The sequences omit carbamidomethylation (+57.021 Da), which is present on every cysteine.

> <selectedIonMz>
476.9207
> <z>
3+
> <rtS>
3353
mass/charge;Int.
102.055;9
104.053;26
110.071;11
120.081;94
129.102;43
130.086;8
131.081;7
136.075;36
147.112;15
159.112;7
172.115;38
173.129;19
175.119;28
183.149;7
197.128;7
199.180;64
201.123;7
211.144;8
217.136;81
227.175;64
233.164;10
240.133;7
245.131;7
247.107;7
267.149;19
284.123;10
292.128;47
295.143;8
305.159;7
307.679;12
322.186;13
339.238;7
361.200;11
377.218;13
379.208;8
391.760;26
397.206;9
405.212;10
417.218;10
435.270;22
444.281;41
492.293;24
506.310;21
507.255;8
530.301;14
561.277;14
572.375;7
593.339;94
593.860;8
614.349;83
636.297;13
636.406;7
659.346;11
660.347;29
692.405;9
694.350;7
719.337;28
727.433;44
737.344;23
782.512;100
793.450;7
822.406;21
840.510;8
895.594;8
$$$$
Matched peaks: {"120.081": "immonium F", "175.119": "y(1)", "305.159": "y(2)-NH3", "322.186": "y(2)", "435.270": "y(3)", "506.310": "y(4)", "507.255": "b(5)", "593.339": "y(5)", "636.297": "b(6)", "692.405": "y(6)", "719.337": "b(7)-H2O", "737.344": "b(7)", "793.450": "y(7)"}
Top candidate: KGSSFQ[Deamidated]TVSALFR [99%]
Monoisotopic mass: 1427.7409 Da
Matched intensity: 25%

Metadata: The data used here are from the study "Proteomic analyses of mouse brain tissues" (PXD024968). Origin (species): Mus musculus. The digest was prepared with trypsin. Mass spectrometer Q Exactive HF, fragmentation HCD.